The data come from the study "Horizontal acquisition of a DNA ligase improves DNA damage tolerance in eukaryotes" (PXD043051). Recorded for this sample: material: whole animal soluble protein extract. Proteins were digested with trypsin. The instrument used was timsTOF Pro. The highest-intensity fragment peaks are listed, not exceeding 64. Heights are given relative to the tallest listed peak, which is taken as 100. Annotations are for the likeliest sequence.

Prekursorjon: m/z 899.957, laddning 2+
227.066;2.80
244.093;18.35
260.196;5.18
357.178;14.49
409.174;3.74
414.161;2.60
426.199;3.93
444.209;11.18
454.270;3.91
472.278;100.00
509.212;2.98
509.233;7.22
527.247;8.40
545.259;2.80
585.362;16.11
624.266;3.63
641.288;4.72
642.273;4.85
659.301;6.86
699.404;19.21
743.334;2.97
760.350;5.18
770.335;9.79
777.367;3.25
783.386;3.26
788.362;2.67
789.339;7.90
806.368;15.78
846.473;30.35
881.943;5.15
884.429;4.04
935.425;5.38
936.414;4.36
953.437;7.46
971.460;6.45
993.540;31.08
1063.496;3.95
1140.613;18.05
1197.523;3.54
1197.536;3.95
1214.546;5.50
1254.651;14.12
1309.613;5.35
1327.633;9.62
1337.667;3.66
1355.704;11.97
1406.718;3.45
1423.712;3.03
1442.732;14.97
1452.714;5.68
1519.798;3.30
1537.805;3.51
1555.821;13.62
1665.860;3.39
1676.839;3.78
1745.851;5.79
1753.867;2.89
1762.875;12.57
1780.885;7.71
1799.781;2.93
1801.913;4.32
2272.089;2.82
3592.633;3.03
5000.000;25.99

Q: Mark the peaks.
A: {"y2": 260.196, "y4": 472.278, "y5": 585.362, "y6": 699.404, "y7": 846.473, "y8": 993.540, "y9": 1140.613, "y10": 1254.651, "y11": 1355.704, "y12": 1442.732, "y13": 1555.821, "b2": 244.093, "b3": 357.178, "b4": 444.209, "b5": 545.259, "b6": 659.301, "b7": 806.368, "b8": 953.437, "b10": 1214.546, "b11": 1327.633, "y4-H2O": 454.270, "y13-H2O": 1537.805, "y14-H2O": 1665.860, "b2-NH3": 227.066, "b4-H2O": 426.199, "b5-H2O": 527.247, "b6-H2O": 641.288, "b6-NH3": 642.273, "b7-H2O": 788.362, "b7-NH3": 789.339, "b8-H2O": 935.425, "b8-NH3": 936.414, "b10-NH3": 1197.523, "b11-H2O": 1309.613}

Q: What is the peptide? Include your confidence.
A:
1. DQLSTNFFFNIPDLK, confident

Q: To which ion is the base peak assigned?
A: m/z 472.278 is due to y4, that is, the last 4 residues (PDLK), charge 1+.

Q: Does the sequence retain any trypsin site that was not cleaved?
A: None were missed.

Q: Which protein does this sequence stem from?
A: Enoyl reductase (ER) domain-containing protein (EDS130_LOCUS1061, A0A814E3E7, Adineta ricciae), residues 30 to 44 (other genes whose proteins hold it: 1).